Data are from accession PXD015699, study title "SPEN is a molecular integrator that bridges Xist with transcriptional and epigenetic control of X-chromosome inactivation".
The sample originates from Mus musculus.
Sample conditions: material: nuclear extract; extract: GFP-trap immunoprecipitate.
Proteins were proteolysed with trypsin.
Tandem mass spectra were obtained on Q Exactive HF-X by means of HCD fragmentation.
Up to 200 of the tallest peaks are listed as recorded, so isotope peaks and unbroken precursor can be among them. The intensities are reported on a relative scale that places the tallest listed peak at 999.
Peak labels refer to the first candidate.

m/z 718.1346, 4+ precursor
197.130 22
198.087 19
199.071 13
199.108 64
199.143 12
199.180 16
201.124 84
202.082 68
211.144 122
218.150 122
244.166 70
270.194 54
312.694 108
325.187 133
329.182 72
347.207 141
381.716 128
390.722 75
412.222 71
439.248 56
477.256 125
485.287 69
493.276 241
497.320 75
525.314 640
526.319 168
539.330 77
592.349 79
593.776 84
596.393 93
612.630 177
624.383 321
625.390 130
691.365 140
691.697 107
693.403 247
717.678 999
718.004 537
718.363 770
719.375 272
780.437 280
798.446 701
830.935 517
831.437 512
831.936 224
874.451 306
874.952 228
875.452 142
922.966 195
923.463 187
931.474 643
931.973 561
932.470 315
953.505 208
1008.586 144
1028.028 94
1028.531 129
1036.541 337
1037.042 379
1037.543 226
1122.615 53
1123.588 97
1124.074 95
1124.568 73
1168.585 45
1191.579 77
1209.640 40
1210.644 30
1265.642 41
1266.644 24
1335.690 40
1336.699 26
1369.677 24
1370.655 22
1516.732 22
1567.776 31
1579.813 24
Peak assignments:
| m/z | ion |
|---|---|
| 218.15 | y2 |
| 493.28 | y4 |
| 592.35 | y5 |
| 1335.69 | y12 |
| 830.94 | y15^2+ |
| 874.45 | y16^2+ |
| 931.47 | y17^2+ |
| 1036.54 | y19^2+ |
| 691.37 | y19^3+ |
| 1123.59 | y21^2+ |
| 270.19 | b2 |
| 525.31 | b5 |
| 624.38 | b6 |
| 312.69 | b6^2+ |
| 798.45 | b8 |
| 1008.59 | b10 |
| 1122.62 | b11 |
| 201.12 | y2-NH3 |
| 329.18 | y3-NH3 |
| 922.97 | y17-NH3^2+ |
| 1028.03 | y19-NH3^2+ |
| 780.44 | b8-H2O |
| 390.72 | b8-H2O^2+ |
| 439.25 | b9-H2O^2+ |
| 497.32 | a5 |
| 202.08 | internal NS |
| 211.14 | internal IP |
| 325.19 | internal PLN |
| 412.22 | internal SPLN |
| 526.32 | b5 M+1 |
| 625.39 | b6 M+1 |
| 691.70 | y19^3+ M+1 |
| 831.44 | y15^2+ M+1 |
| 831.94 | y15^2+ M+2 |
| 874.95 | y16^2+ M+1 |
| 875.45 | y16^2+ M+2 |
| 923.46 | y17-NH3^2+ M+1 |
| 931.97 | y17^2+ M+1 |
| 932.47 | y17^2+ M+2 |
| 1028.53 | y19-NH3^2+ M+1 |
| 1037.04 | y19^2+ M+1 |
| 1037.54 | y19^2+ M+2 |
| 1336.70 | y12 M+1 |
Sequence: RIPSAVSSPLNSPLDRSGIDNTVFQAK, fairly high
Mods: none | Elemental formula: C124H205N37O41 | Intensity explained: 66% | Cleavages seen: 11 of 26 | Source protein: Nuclear pore complex protein Nup153 (Nup153, E9Q3G8) | Measured neutral mass: 2868.509 Da | Residues whose order the peaks leave open: R1-I2, P3-A5, P9-L10, P13-D15, R16-T22, F24-Q25, A26-K27